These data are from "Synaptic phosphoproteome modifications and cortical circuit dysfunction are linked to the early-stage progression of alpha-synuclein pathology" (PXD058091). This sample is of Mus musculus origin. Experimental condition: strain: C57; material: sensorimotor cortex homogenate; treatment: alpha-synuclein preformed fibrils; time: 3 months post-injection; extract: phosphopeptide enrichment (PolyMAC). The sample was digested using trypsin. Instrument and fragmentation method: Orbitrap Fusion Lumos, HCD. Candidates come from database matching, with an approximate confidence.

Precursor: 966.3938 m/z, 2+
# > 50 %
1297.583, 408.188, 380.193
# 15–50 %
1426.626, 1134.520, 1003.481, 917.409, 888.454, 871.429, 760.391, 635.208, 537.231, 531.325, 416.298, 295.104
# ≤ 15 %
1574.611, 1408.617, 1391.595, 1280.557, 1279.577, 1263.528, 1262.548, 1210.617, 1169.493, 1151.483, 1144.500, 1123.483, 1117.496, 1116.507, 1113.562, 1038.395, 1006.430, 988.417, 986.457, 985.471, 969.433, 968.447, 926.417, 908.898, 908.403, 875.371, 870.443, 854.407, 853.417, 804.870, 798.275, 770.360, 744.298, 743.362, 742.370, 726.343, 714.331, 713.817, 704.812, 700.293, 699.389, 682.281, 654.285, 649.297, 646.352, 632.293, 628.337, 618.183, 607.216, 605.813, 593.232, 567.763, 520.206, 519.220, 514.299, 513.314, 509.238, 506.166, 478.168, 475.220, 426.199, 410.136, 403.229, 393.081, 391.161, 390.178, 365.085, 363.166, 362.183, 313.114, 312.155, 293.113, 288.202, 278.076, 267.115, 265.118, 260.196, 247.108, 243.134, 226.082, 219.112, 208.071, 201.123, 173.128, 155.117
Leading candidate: (pyro)-QNS(ph)LEYMDQNDDRLK
Posterior probability: 99%
Mods: cyclisation to pyroglutamate on the N-terminus and phosphorylation on S3
Formula: C76H119N22O33PS
Monoisotopic mass: 1930.7768 Da
Error: -2.0 ppm
Matched intensity: 70%
From protein: Hepatic and glial cell adhesion molecule (Hepacam, Q640R3)
Position in protein: 278-292
Species: Mus musculus
Neutral mass: 1930.773 Da
Annotation: 260.196 is y2, 416.298 is y3, 531.325 is y4, 646.352 is y5, 760.391 is y6, 888.454 is y7, 1003.481 is y8, 1134.520 is y9, 567.763 is y9++, 1297.583 is y10, 649.297 is y10++, 1426.626 is y11, 713.817 is y11++, 770.360 is y12++, 226.082 is b2, 393.081 is b3, 506.166 is b4, 635.208 is b5, 798.275 is b6, 513.314 is y4-H2O, 514.299 is y4-NH3, 628.337 is y5-H2O, 743.362 is y6-NH3, 870.443 is y7-H2O, 871.429 is y7-NH3, 985.471 is y8-H2O, 986.457 is y8-NH3, 1116.507 is y9-H2O, 1117.496 is y9-NH3, 1279.577 is y10-H2O, 1280.557 is y10-NH3, 1408.617 is y11-H2O, 704.812 is y11-H2O++, 804.870 is y13-H3PO4++, 208.071 is b2-H2O, 295.104 is b3-H3PO4, 408.188 is b4-H3PO4, 537.231 is b5-H3PO4, 618.183 is b5-NH3, 700.293 is b6-H3PO4, 1574.611 is b13-H3PO4, 365.085 is a3, 478.168 is a4, 607.216 is a5, 917.409 is parent-H3PO4++, 243.134 is int. LE, 265.118 is int. EY-CO, 293.113 is int. EY, 410.136 is int. S(ph)LE